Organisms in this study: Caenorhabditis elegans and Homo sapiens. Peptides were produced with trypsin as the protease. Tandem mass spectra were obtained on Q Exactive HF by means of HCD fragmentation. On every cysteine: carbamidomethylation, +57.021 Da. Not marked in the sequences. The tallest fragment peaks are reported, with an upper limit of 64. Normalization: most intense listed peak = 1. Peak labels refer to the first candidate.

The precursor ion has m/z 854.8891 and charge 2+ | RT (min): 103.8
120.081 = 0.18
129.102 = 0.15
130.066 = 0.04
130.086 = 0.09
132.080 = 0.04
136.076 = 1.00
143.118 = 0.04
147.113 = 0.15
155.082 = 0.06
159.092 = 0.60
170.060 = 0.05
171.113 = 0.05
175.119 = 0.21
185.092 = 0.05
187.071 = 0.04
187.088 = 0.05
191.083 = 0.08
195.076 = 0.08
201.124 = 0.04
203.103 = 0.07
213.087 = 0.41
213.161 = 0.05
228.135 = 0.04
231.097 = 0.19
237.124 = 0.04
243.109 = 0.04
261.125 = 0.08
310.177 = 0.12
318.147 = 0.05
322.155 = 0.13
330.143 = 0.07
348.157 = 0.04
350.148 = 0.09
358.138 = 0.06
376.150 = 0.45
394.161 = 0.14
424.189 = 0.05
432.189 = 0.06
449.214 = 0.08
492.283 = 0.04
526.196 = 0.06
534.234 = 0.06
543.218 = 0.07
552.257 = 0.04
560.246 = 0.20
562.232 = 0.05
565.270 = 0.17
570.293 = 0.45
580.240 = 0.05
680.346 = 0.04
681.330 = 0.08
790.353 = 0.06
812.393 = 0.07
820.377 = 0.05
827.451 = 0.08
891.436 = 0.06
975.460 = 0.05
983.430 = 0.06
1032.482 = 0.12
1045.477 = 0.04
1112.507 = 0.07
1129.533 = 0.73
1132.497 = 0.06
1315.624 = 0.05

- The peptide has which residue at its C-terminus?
  K, lysine.

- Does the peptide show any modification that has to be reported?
  No modification to report.

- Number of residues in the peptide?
  13 residues in total.

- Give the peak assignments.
  129.102 (y1-H2O) | 130.086 (y1-NH3) | 136.076 (immonium Y) | 147.113 (y1) | 155.082 (internal PG) | 159.092 (immonium W) | 203.103 (a2) | 213.087 (b2-H2O) | 231.097 (b2) | 243.109 (internal NQ) | 261.125 (internal PY) | 310.177 (y2) | 318.147 (internal PGY) | 322.155 (internal YW-CO) | 350.148 (internal YW) | 376.150 (b3-H2O) | 394.161 (b3) | 424.189 (internal PYY) | 432.189 (internal PGYN) | 560.246 (internal PGYNQ) | 562.232 (b4-H2O) | 565.270 (y9(2+)) | 570.293 (y4) | 580.240 (b4) | 681.330 (y5-NH3) | 812.393 (y6) | 975.460 (y7) | 1032.482 (y8) | 1112.507 (y9-NH3) | 1129.533 (y9) | 1315.624 (y10)

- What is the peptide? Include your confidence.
  ETYWPGYNQPYYK
Confidence: 0.99

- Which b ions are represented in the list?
  b2, b3 and b4.

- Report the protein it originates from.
  Putative phospholipase B-like 1 (Y37D8A.2, Q9XWV2, Caenorhabditis elegans), residues 379 to 391.